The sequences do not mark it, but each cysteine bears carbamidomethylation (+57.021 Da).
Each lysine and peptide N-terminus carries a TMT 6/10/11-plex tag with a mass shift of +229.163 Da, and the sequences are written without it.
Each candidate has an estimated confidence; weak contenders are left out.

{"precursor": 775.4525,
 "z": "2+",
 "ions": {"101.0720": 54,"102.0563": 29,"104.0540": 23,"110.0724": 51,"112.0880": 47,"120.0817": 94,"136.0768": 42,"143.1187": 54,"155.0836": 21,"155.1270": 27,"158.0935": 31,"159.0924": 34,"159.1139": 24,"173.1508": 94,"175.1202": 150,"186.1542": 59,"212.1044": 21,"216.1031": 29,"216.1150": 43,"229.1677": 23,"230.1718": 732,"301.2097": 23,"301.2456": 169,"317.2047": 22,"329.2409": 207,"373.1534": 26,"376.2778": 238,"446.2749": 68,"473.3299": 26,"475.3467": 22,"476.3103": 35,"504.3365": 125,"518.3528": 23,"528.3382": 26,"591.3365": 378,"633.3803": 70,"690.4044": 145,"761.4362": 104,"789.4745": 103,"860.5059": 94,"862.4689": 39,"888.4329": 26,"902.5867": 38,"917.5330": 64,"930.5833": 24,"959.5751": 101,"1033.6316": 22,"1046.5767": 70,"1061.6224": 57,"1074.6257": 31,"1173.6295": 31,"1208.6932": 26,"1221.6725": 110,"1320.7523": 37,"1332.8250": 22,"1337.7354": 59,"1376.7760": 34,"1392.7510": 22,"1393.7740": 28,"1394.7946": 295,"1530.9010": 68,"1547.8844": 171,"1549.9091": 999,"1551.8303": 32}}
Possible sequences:
1. VFDVVQEQK (prob. 0.99)
Modifications: only the fixed ones; Precursor mass error: -0.8 ppm; Matched intensity: 65%; Source protein: Formyltetrahydrofolate deformylase (purU, Q0K8S8); Location: 159-167; Taxon: Cupriavidus necator; Neutral mass: 1548.890 Da; Residues whose order the peaks leave open: none
Identified fragments: 101.0720: Q immonium | 102.0563: E immonium | 120.0817: F immonium | 230.1718: cleaved tag | 301.2456: a_1 | 329.2409: b_1 | 376.2778: y_1 | 476.3103: b_2 | 504.3365: y_2 | 591.3365: b_3 | 633.3803: y_3 | 690.4044: b_4 | 761.4362: y_4 | 789.4745: b_5 | 860.5059: y_5 | 917.5330: b_6 | 959.5751: y_6 | 1046.5767: b_7 | 1221.6725: y_8 | 1549.9091: precursor

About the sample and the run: Species sampled: Cupriavidus necator H16. The sample: strain: H16; material: cells. The proteins were cleaved with trypsin. The instrument was Q Exactive. Fragment peaks have been charge-reduced to 1+ wherever their charge could be determined.